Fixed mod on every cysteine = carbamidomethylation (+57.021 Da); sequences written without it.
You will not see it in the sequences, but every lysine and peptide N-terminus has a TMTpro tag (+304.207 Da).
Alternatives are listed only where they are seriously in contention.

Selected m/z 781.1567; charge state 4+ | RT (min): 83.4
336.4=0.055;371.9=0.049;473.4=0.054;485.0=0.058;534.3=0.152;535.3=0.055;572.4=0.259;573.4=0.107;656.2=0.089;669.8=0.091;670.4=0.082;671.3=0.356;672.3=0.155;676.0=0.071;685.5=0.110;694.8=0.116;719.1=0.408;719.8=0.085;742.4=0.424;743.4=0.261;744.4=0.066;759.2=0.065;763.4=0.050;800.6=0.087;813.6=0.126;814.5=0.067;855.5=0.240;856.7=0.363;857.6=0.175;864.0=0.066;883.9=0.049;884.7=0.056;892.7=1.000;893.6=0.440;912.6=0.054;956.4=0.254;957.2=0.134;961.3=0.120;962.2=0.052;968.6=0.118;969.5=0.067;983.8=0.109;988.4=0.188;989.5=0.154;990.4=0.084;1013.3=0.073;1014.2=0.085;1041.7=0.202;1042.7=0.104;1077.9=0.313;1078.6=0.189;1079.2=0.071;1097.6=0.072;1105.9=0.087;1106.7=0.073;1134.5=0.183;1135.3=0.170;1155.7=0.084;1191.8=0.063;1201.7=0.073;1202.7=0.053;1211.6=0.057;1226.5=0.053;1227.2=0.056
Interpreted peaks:
- y5^2+, 336.4
- y6^2+, 371.9
- b2, 473.4
- y8^2+, 485.0
- y4, 534.3
- y4 isotope, 535.3
- b3, 572.4
- b3 isotope, 573.4
- y5, 671.3
- y5 isotope, 672.3
- b4, 685.5
- y6, 742.4
- y6 isotope, 743.4
- b5, 813.6
- b5 isotope, 814.5
- y7, 855.5
- b12^2+, 856.7
- a6, 884.7
- y15^2+, 892.7
- b6, 912.6
- b14^2+, 956.4
- y16^2+, 961.3
- y8, 968.6
- y8 isotope, 969.5
- b15^2+, 1013.3
- b7, 1041.7
- b7 isotope, 1042.7
- b16^2+, 1077.9
- y9, 1097.6
- y18^2+, 1105.9
- b17^2+, 1134.5
- b8, 1201.7
- b8 isotope, 1202.7
- y10, 1211.6
Matches:
1) PAVLQVECHPYLAQNELIAHCQAR: 99%
PTMs: only the fixed ones
Precursor mass error: +1.8 ppm
Share of listed intensity explained: 62%
Protein match: Aldo-keto reductase family 1 member A1 (Akr1a1, P51635)
Neutral mass: 3120.598 Da

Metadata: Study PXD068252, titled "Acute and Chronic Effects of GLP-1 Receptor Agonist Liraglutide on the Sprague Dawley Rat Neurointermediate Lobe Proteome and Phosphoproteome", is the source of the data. Organism(s): Rattus norvegicus. Conditions of this sample: material: neurointermediate lobe of pituitary; strain: Sprague Dawley; fraction: 10. Digestion was done with trypsin. Tandem mass spectra were obtained on Orbitrap Fusion Lumos by means of CID fragmentation. Fragment tolerance: 0.5 m/z.